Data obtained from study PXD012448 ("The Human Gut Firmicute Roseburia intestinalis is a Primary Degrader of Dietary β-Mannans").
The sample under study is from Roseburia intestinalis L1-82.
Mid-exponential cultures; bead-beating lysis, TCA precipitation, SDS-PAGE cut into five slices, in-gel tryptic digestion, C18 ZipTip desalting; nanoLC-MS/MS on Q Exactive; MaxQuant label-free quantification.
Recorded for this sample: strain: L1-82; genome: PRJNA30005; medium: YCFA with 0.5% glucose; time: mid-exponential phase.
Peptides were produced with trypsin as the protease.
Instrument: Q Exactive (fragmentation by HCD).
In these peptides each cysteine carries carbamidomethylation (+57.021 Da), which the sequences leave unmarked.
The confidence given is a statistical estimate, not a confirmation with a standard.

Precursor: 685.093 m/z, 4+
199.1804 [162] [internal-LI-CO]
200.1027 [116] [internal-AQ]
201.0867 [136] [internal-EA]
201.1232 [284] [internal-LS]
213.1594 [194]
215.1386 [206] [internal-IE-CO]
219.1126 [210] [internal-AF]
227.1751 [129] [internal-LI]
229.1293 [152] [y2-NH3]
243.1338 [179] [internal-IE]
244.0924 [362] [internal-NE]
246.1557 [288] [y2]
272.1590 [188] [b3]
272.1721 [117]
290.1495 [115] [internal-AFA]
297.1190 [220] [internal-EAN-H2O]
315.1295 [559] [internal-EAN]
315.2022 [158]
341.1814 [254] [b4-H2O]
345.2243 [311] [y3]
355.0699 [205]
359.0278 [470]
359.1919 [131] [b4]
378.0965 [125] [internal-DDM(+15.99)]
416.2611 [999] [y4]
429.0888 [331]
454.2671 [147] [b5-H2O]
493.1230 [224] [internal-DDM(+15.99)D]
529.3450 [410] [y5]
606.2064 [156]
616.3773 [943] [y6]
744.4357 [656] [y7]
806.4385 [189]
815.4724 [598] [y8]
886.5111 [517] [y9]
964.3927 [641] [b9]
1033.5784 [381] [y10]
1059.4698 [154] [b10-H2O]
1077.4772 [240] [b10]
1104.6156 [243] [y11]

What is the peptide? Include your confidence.
TGLSIDDM(+15.99)DLIEANEAFAAQSIAVAR
Conf.: 0.99
Runners-up: none in contention

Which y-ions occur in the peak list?
y2, y3, y4, y5, y6, y7, y8, y9, y10 and y11.

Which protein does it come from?
Acetyl-CoA acetyltransferase (ROSINTL182_05039, C7G582), residues 311 to 336; number of other genes with the same peptide: 1.

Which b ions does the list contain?
b3, b4, b9 and b10.